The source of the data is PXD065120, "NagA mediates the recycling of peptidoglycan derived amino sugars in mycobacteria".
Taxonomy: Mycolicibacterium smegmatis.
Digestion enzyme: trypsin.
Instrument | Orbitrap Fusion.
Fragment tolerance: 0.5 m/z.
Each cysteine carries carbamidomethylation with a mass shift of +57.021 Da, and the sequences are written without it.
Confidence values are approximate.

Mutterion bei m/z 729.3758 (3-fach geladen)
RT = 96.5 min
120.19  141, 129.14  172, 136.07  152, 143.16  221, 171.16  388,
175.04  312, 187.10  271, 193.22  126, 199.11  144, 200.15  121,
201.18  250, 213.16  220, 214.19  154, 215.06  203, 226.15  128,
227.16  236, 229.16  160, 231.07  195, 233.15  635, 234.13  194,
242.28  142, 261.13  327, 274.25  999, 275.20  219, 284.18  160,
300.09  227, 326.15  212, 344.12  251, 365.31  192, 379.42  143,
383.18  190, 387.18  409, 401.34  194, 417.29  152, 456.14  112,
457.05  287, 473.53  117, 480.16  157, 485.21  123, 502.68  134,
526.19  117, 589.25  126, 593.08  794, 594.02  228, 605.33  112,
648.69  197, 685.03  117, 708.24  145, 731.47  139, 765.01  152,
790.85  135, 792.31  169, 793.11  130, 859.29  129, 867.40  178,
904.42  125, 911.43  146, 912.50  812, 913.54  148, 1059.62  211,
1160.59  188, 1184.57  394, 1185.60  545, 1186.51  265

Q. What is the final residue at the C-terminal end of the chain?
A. R = arginine.

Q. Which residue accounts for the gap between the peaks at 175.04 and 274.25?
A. The spacing comes out at 99.21. That corresponds to valine (V), residue mass 99.07.

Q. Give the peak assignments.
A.
120.19,imm. F
175.04,y1
233.15,a2
261.13,b2
274.25,y2
593.08,y5 or y10^2
792.31,y14^2
859.29,y7
1184.57,y10

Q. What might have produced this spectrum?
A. LFETLVAVEPEVEHGFDVR
Assignment confidence: firm, 99%

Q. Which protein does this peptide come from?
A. DNA polymerase I (polA, I7G3P9), residues 303 to 321.

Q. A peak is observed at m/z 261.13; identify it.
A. m/z 261.13 represents b2, namely the first 2 residues (LF), charge 1+.

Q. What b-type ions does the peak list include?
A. b2.